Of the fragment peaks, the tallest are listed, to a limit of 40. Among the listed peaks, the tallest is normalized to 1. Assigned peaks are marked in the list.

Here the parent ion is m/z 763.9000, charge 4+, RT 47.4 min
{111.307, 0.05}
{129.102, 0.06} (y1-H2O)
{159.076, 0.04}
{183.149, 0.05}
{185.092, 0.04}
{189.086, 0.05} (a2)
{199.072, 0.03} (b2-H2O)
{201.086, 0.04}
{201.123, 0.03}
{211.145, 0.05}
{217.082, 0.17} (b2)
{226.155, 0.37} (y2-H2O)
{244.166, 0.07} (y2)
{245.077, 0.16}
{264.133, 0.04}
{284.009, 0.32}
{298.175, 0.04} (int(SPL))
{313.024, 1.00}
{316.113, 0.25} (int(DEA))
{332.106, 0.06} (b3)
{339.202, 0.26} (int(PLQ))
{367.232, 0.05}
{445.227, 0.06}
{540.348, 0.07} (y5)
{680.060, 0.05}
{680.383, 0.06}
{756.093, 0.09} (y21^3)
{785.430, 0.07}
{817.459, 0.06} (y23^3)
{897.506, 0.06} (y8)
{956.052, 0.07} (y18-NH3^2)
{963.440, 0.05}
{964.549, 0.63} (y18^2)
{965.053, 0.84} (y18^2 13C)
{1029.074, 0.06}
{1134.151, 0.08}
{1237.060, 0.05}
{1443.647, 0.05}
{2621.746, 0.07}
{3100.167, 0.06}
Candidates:
#1 SEDEAAPSPLQPALRPNPTAILDEAPKPK, 90%
Error: -5.5 ppm
Explained intensity: 56%
Bond coverage: 8 of 28
Protein match: Splicing factor YJU2 (YJU2, Q9BW85)
Residues: 213-241
Neutral mass: 3051.571 Da

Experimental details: The analysed material came from Homo sapiens. How were the ions fragmented? By HCD.